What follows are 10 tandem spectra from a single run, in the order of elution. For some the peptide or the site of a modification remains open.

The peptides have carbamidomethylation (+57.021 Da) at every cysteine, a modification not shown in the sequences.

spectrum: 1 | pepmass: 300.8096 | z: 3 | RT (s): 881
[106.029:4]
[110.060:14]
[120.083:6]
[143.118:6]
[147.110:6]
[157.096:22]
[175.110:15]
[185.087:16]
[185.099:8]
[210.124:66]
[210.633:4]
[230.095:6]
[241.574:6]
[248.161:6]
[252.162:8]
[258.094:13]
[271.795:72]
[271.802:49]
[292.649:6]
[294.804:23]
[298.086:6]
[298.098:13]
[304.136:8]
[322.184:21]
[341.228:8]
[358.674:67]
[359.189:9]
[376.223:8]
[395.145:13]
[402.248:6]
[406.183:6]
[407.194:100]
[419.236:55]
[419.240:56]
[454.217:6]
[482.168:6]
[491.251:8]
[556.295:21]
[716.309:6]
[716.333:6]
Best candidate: SPCHPFR
Posterior probability: 99%
Intensity explained: 66%
Backbone bonds with an ion: 5 of 6
What each peak is: y(2) +FR = 322.184; y(3) +P = 419.240; y(3)++ = 210.124; y(4) +H = 556.295; y(5) +C = 716.333; y(5)++ = 358.674; y(6)++ +P = 407.194; y(6)+++ = 271.795; b(2) +SP = 185.087; b(4) +CH = 482.168; a(2) = 157.096; p-H2O+++ = 294.804; internal-PC-CO = 230.095; internal-PC = 258.094; internal-CH = 298.098; internal-PCH = 395.145; imm. F = 120.083

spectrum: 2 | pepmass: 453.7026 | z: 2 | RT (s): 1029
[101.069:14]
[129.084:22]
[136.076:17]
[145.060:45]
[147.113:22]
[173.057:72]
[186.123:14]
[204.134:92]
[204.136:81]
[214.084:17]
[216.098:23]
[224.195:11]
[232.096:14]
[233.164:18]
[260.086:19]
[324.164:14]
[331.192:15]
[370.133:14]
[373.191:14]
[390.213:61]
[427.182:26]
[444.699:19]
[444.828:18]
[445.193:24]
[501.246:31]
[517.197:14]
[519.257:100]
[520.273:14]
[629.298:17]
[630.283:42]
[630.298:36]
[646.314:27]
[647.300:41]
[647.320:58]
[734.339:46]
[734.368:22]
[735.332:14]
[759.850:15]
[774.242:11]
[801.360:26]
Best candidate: DGSQEWGK
Posterior probability: 99%
Intensity explained: 65%
Backbone bonds with an ion: 6 of 7
What each peak is: y(1) +K = 147.113; y(2) +G = 204.134; y(3) +W = 390.213; y(4) +E = 519.257; y(5) +Q = 647.320; y(5)++ = 324.164; y(6) +S = 734.339; b(2) +DG = 173.057; b(3) +S = 260.086; b(5) +QE = 517.197; y(2)-H2O = 186.123; y(3)-NH3 = 373.191; y(4)-H2O = 501.246; y(5)-H2O = 629.298; y(5)-NH3 = 630.283; b(4)-H2O = 370.133; a(2) = 145.060; a(3) = 232.096; p-H2O++ = 444.699; p-NH3++ = 445.193; internal-SQ = 216.098; imm. Q = 101.069; y(6) 13C = 735.332

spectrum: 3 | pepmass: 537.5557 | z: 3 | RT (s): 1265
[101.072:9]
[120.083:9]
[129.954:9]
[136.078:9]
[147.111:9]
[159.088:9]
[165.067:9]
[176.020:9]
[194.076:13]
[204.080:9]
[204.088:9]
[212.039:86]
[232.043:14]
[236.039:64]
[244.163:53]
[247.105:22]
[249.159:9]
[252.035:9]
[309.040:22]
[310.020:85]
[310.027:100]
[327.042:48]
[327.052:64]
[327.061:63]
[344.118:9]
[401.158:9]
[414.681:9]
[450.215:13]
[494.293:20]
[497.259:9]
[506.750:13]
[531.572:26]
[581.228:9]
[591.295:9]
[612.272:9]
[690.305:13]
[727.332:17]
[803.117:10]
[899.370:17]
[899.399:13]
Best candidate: ACCGHGGGAYNFDPK
Posterior probability: 60%
What each peak is: y(1) +K = 147.111; y(2) +P = 244.163; y(13)++ = 690.305; a(2) = 204.080; imm. F = 120.083; imm. Y = 136.078

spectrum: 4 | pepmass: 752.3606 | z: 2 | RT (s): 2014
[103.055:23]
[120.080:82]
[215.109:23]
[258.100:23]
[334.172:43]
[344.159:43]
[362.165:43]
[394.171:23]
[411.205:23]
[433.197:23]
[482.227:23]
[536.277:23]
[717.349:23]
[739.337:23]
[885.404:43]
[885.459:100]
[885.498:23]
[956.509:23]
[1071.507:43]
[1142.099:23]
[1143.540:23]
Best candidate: [Acetyl]-ATFADAPAGNAAAGEK
Posterior probability: 90%
Intensity explained: 68%
Backbone bonds with an ion: 6 of 15
Source protein: Cytochrome c domain-containing protein (VitviT2T_018815, A0ABY9D0M3)
Residues: 2-17
Species: Vitis vinifera
What each peak is: y(8) = 717.349; y(10) +PA = 885.459; y(11) +A = 956.509; y(12) +D = 1071.507; y(12)++ = 536.277; b(2) +[Acetyl]-AT = 215.109; b(3) +F = 362.165; b(4) +A = 433.197; b(3)-H2O = 344.159; a(3) = 334.172; internal-PAGNA = 411.205; imm. F = 120.080

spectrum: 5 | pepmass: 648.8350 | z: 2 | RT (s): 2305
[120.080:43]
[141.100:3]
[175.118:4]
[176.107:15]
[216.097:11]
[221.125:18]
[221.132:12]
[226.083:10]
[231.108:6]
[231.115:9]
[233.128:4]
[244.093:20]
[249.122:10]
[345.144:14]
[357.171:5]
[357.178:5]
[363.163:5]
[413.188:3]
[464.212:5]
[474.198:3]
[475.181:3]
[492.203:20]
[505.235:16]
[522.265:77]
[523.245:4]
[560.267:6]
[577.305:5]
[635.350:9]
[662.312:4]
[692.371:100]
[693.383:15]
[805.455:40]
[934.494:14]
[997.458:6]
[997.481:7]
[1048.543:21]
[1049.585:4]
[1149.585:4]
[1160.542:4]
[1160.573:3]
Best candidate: FTNEIGIPYSR
Posterior probability: 99%
Intensity explained: 83%
Backbone bonds with an ion: 8 of 10
What each peak is: y(1) +R = 175.118; y(4) +PYS = 522.265; y(5) +I = 635.350; y(6) +G = 692.371; y(7) +I = 805.455; y(8) +E = 934.494; y(9) +N = 1048.543; y(10) +T = 1149.585; b(2) +FT = 249.122; b(3) +N = 363.163; b(4) +E = 492.203; b(6) +IG = 662.312; y(4)-NH3 = 505.235; b(2)-H2O = 231.115; b(4)-H2O = 474.198; b(4)-NH3 = 475.181; a(2) = 221.132; a(4) = 464.212; internal-TN = 216.097; internal-NE-H2O = 226.083; internal-NE = 244.093; internal-TNE = 345.144; internal-NEI = 357.178; imm. F = 120.080; y(6) 13C = 693.383

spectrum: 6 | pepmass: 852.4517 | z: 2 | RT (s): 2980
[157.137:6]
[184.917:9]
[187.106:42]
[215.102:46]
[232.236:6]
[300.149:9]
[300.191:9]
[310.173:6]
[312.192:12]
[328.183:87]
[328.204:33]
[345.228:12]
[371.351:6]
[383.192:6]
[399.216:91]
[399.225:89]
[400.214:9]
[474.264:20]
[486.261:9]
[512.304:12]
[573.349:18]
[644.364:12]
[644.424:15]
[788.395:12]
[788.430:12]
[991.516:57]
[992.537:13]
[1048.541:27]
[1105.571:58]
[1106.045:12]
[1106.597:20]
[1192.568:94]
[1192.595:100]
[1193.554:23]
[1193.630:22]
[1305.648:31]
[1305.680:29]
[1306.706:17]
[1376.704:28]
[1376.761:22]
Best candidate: DVIALSGGPSYAVELGR
Posterior probability: 99%
Intensity explained: 61%
Backbone bonds with an ion: 11 of 16
What each peak is: y(3) +LGR = 345.228; y(4) +E = 474.264; y(5) +V = 573.349; y(6) +A = 644.364; y(9) +PSY = 991.516; y(10) +G = 1048.541; y(11) +G = 1105.571; y(12) +S = 1192.595; y(13) +L = 1305.680; y(14) +A = 1376.704; b(2) +DV = 215.102; b(3) +I = 328.183; b(4) +A = 399.225; b(5) +L = 512.304; y(3)-NH3 = 328.204; b(3)-H2O = 310.173; a(2) = 187.106; a(3) = 300.191; internal-AVE = 300.149

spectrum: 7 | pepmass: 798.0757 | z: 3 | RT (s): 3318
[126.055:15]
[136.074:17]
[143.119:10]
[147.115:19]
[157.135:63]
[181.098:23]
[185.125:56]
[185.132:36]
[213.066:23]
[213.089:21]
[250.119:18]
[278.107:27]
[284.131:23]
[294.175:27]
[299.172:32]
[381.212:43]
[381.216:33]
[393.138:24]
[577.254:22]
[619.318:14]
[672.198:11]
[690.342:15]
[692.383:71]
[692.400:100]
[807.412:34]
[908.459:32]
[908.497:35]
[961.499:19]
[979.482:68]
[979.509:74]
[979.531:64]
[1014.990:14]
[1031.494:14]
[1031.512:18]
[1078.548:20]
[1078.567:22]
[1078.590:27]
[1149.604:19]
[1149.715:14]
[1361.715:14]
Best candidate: AINYDLLNNPDAVATDPTISFK
Posterior probability: 99%
Intensity explained: 56%
Backbone bonds with an ion: 14 of 21
What each peak is: y(1) +K = 147.115; y(2) +F = 294.175; y(3) +S = 381.212; y(6) +PTI = 692.400; y(7) +D = 807.412; y(8) +T = 908.459; y(9) +A = 979.509; y(10) +V = 1078.567; y(11) +A = 1149.604; y(13) +PD = 1361.715; y(17)++ = 908.497; b(2) +AI = 185.132; b(3) +N = 299.172; b(5) +YD = 577.254; b(6) +L = 690.342; b(9) +LNN = 1031.512; y(9)-H2O = 961.499; a(2) = 157.135; internal-PD = 213.089; internal-NYD = 393.138; imm. Y = 136.074

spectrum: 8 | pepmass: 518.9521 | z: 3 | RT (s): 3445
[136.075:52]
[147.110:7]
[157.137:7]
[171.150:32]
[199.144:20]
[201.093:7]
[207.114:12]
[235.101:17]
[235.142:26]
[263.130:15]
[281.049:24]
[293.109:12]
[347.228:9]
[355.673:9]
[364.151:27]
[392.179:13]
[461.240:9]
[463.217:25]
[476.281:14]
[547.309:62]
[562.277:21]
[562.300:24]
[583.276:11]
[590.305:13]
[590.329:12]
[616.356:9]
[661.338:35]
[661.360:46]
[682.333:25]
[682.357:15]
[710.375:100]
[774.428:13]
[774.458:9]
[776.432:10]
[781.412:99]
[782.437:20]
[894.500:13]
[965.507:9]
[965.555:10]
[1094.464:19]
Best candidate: VVVYEAIAYAESLK
Posterior probability: 99%
Intensity explained: 62%
Backbone bonds with an ion: 9 of 13
What each peak is: y(1) +K = 147.110; y(3) +SL = 347.228; y(4) +E = 476.281; y(5) +A = 547.309; y(6) +Y = 710.375; y(7) +A = 781.412; y(8) +I = 894.500; y(9) +A = 965.507; b(2) +VV = 199.144; b(5) +VYE = 590.329; b(6) +A = 661.360; b(7) +I = 774.428; a(2) = 171.150; internal-YE = 293.109; internal-YEA = 364.151; internal-VYE = 392.179; internal-VYEA = 463.217; imm. Y = 136.075

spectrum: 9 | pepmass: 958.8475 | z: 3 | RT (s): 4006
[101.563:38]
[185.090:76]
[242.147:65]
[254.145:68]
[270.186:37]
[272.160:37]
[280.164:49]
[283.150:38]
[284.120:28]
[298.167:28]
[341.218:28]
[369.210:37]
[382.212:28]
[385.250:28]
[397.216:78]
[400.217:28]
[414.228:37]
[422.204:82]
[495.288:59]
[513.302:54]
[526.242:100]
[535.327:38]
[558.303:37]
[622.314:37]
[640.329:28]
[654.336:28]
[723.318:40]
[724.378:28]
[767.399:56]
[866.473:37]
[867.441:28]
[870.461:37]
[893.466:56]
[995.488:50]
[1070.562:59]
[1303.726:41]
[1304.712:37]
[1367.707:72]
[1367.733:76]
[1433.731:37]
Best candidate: ATVIGAPEGLEIQVEPSILSFTSLM[Oxidation]QK
Posterior probability: 90%
Intensity explained: 45%
Backbone bonds with an ion: 8 of 26
What each peak is: y(3) +M[Oxidation]QK = 422.204; y(5) +SL = 622.314; y(7) +FT = 870.461; y(9) +LS = 1070.562; y(12) +PSI = 1367.733; b(3) +ATV = 272.160; b(4) +I = 385.250; b(6) +GA = 513.302; y(8)-CH4SO = 893.466; y(12)-CH4SO = 1303.726; b(3)-H2O = 254.145; b(6)-H2O = 495.288; internal-IGA = 242.147; internal-VIG = 270.186; internal-PEG = 284.120; internal-IQV = 341.218; y(12)-CH4SO 13C = 1304.712

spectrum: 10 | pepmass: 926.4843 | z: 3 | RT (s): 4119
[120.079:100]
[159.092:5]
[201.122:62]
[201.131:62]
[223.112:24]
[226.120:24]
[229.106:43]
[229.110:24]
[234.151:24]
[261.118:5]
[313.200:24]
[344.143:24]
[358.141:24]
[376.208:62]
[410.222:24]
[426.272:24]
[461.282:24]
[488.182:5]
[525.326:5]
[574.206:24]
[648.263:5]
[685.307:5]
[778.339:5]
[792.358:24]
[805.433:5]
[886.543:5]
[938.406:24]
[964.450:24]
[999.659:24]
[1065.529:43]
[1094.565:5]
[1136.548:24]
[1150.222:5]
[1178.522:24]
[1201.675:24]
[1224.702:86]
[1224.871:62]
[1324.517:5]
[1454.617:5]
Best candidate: DLFLTGESYAGHYVPQLAQLIVQSK
Posterior probability: 90%
Intensity explained: 45%
Backbone bonds with an ion: 9 of 24
What each peak is: y(2) +SK = 234.151; y(4) +VQ = 461.282; y(8) = 886.543; y(9) +L = 999.659; y(11) +PQ = 1224.702; y(20)++ = 1094.565; y(22)++ +LT = 1201.675; b(2) +DL = 229.110; b(13) = 1454.617; b(11)-H2O = 1136.548; a(2) = 201.122; internal-PQ = 226.120; internal-LAQL = 426.272; imm. F = 120.079

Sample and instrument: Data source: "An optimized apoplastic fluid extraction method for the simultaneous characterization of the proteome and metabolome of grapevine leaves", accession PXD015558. This one is from Vitis vinifera. The sample: material: leaf apoplastic fluid; extract: apoplastic proteins, methanol/ammonium acetate precipitated, in-gel trypsin digest. The digest was prepared with trypsin. Instrument | TripleTOF 6600.